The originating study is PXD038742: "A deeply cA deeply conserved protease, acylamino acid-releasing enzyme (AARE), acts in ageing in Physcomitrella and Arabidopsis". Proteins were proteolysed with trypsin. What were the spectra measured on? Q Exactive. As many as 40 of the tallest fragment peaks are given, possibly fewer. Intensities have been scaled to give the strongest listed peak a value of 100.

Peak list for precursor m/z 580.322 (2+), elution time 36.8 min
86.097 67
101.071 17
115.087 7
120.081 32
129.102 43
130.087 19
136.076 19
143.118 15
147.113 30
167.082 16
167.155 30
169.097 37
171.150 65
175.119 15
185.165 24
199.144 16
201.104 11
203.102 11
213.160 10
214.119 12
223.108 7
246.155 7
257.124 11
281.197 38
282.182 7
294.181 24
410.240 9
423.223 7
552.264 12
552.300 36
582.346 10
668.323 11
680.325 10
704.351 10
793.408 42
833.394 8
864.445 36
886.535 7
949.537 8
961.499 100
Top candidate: VVPALQEEFK (99%)
Calculated monoisotopic mass: 1158.6285 Da
Share of listed intensity explained: 65%
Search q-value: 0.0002
Residues the ladder does not order: none
Assigned peaks: immonium L/I (86.097), immonium Q (101.071), immonium F (120.081), y_1-18 (129.102), y_1-17 (130.087), y_1 (147.113), internal-PA (169.097), a_2 (171.150), b_2 (199.144), internal-PAL (282.182), y_2 (294.181), internal-PALQ (410.240), y_3 (423.223), y_4 (552.264), internal-PALQEE (668.323), y_5 (680.325), y_6 (793.408), y_7 (864.445), y_8 (961.499)